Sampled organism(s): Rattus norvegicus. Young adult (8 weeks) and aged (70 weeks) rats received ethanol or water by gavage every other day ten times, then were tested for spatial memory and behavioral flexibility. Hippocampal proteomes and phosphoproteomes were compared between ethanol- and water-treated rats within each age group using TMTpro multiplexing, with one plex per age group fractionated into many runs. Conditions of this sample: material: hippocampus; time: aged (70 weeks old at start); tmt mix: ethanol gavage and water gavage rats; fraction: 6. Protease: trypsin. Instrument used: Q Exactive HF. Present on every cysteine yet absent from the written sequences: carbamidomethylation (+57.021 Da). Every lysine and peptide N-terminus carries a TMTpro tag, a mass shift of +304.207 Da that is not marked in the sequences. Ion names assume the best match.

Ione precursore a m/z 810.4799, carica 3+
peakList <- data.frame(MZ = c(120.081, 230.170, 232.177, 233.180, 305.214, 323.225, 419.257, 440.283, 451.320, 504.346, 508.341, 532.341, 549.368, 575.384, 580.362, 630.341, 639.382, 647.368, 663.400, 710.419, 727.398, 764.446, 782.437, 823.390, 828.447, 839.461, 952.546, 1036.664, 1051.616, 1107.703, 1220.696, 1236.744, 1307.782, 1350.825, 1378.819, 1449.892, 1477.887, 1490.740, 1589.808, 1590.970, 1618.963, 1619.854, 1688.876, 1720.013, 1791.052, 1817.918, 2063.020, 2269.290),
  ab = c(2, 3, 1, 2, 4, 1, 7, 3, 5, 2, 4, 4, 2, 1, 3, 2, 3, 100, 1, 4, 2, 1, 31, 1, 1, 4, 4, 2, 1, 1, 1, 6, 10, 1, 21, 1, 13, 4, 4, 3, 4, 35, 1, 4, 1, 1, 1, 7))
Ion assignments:
- 451.320: y1
- 508.341: y2
- 639.382: y3
- 710.419: y4
- 839.461: y5
- 952.546: y6
- 1051.616: y7
- 1036.664: b4
- 1107.703: b5
- 1236.744: b6
- 1307.782: b7
- 1378.819: b8
- 1477.887: b9
- 1590.970: b10
- 1720.013: b11
- 1791.052: b12
- 1350.825: a8
- 1449.892: a9
- 305.214: tag ion
Matches:
  KIGEAEAAVIEAMGK, probability 99%
Modified residues: only the fixed ones
Monoisotopic mass: 2428.4181 Da
Explained intensity: 29%
Backbone bonds with an ion: 11 of 14
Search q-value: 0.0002
Protein match: Flotillin-2 (Flot2, Q9Z2S9)
Location: 321-335
Order taken from the database: K1-E4